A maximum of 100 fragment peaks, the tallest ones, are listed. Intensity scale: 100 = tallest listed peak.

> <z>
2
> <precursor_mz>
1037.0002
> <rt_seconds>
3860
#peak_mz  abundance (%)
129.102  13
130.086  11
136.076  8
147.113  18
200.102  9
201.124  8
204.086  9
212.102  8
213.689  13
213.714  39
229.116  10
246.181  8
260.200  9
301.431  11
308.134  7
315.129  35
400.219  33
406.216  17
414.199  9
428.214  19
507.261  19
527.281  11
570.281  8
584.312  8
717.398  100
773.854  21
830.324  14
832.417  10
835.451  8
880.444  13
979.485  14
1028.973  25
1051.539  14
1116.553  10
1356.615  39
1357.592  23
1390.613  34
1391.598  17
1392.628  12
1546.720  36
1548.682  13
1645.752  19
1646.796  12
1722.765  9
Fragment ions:
y1 147.11
y2 246.18
y3 406.22
y4 507.26
y6 717.40
y7 832.42
y8 979.49
y9 1116.55
y11 1390.61
y13 1546.72
y13++ 773.85
y14 1645.75
b3 200.10
b4 315.13
b5 428.21
b6 527.28
b7 584.31
b13 1356.62
y1-H2O 129.10
y1-NH3 130.09
a5 400.22
int. DI-CO 201.12
int. DI 229.12
Match: AGADIVGVNC(+57.02)HFDPLTC(+57.02)VK [firm]
PTMs: carbamidomethylation on C10 and carbamidomethylation on C17 | Chemical formula: C89H141N25O28S2 | Theoretical neutral mass: 2071.9819 Da | Mass error: +1.9 ppm | Explained intensity: 64% | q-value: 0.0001 | Measured neutral mass: 2071.986 Da | Order taken from the database: A1-A3, N9-C10, P14-L15

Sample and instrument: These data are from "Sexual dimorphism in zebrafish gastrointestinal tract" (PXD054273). organism=Danio rerio. GI tract homogenized in 1% SDS with sonication; proteins run ~2 cm into 12% SDS-PAGE, in-gel reduction, alkylation and trypsin digestion; peptides extracted with formic acid/acetonitrile; label-free LC-MS/MS on Q Exactive HF. Proteins were cut into peptides with trypsin. Mass spectrometer: Q Exactive HF. Fragmentation method: HCD.